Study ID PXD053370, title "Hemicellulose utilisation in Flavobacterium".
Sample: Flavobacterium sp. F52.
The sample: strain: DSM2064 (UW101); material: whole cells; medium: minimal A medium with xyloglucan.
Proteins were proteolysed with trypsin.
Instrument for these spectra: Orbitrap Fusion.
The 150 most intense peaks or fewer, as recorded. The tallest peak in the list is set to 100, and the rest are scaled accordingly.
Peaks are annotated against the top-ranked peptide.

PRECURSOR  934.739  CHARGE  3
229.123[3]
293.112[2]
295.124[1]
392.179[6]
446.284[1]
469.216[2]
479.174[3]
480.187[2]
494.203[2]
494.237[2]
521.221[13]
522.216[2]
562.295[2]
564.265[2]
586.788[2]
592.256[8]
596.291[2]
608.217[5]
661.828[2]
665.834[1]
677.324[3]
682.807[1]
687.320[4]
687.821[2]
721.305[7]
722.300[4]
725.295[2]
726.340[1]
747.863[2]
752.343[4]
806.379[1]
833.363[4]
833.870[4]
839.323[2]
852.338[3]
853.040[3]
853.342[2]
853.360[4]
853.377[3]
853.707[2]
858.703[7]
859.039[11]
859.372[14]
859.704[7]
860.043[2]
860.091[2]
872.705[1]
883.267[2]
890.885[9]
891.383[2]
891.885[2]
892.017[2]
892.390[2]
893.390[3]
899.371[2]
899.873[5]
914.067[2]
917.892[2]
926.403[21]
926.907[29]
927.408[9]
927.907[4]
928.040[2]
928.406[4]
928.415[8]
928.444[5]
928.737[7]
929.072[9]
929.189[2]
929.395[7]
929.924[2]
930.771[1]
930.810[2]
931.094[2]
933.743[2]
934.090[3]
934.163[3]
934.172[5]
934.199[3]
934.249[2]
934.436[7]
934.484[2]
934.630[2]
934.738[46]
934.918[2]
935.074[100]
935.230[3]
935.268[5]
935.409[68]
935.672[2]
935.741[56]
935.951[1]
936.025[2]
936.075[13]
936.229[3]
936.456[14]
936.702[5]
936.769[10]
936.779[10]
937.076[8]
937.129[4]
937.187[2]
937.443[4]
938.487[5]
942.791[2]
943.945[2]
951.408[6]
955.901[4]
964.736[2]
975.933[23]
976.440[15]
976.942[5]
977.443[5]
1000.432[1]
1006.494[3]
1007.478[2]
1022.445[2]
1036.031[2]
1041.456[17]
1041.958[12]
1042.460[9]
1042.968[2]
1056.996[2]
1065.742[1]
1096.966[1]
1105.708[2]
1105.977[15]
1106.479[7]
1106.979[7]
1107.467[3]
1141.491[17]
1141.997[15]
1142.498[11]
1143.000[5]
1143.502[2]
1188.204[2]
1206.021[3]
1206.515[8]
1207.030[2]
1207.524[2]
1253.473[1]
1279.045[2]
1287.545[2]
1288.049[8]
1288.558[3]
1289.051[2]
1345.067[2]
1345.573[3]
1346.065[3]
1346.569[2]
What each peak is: 562.295 y5; 677.324 y6; 806.379 y7; 893.390 y8; 1006.494 y9; 687.320 y12(2+); 833.363 y14(2+); 890.885 y15(2+); 926.403 y16(2+); 975.933 y17(2+); 1041.456 y18(2+); 1105.977 y19(2+); 1141.491 y20(2+); 1206.021 y21(2+); 1287.545 y22(2+); 858.703 y22(3+); 1345.067 y23(2+); 392.179 b3; 521.221 b4; 592.256 b5; 721.305 b6; 852.338 b7; 951.408 b8; 1022.445 b9; 917.892 y16-NH3(2+); 1096.966 y19-H2O(2+); 1279.045 y22-NH3(2+); 564.265 a5; 934.738 prec(3+); 293.112 int. YE; 479.174 int. DYEA; 687.821 y12(2+) M+1; 833.870 y14(2+) M+1; 853.342 b7 M+1; 859.039 y22(3+) M+1; 859.372 y22(3+) M+2; 859.704 y22(3+) M+3; 891.383 y15(2+) M+1; 891.885 y15(2+) M+2; 892.390 y15(2+) M+3; 926.907 y16(2+) M+1; 927.408 y16(2+) M+2; 927.907 y16(2+) M+3; 935.074 prec(3+) M+1; 935.409 prec(3+) M+2; 935.741 prec(3+) M+3; 976.440 y17(2+) M+1; 976.942 y17(2+) M+2; 977.443 y17(2+) M+3; 1041.958 y18(2+) M+1; 1042.460 y18(2+) M+2; 1042.968 y18(2+) M+3; 1106.479 y19(2+) M+1; 1106.979 y19(2+) M+2; 1141.997 y20(2+) M+1; 1142.498 y20(2+) M+2; 1143.000 y20(2+) M+3; 1206.515 y21(2+) M+1; 1345.573 y23(2+) M+1; 1346.065 y23(2+) M+2; 1346.569 y23(2+) M+3
Proposed peptides:
1. IDYEAEMVADYEHTELSEDGFNPK	0.99
Molecular formula: C122H176N28O46S
Theoretical neutral mass: 2801.2014 Da
Bonds covered: 16 of 23
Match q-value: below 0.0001
Order taken from the database: Y11-E12, H13-E15, G20-K24